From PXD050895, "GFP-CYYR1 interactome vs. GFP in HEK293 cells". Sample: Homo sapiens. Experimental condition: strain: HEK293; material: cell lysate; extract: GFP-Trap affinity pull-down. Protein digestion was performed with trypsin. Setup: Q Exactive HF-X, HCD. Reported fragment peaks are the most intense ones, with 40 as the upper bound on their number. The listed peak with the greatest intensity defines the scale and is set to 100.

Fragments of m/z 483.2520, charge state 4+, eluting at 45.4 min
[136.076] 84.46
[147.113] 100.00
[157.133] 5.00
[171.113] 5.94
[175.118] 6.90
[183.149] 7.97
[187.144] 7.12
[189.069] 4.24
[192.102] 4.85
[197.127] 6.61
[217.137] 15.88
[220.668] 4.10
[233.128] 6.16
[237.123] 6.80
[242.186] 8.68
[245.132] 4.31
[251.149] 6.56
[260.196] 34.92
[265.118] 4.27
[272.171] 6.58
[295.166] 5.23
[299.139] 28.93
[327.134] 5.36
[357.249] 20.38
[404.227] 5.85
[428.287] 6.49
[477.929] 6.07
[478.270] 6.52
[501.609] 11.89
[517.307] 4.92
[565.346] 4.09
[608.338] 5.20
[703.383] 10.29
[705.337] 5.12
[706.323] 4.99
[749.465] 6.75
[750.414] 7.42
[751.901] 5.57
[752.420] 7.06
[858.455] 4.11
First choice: YYTPYQEHVALHAPIK [almost certain]
Modified residues: none
Formula: C92H132N22O24
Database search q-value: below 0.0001
Protein: Isoform 2 of Zinc finger protein 618 (ZNF618, Q5T7W0-2)
Protein positions: 255-270
Taxon: Homo sapiens
Ions assigned: 147.113 y1 +K; 260.196 y2 +I; 357.249 y3 +P; 428.287 y4 +A; 565.346 y5 +H; 749.465 y7 +AL; 703.383 y12++; 751.901 y13++ +P; 501.609 y13+++; 327.134 b2 +YY; 242.186 y2-H2O; 299.139 a2; 171.113 int. VA; 237.123 int. YT-CO; 251.149 int. LH; 265.118 int. YT; 136.076 immonium Y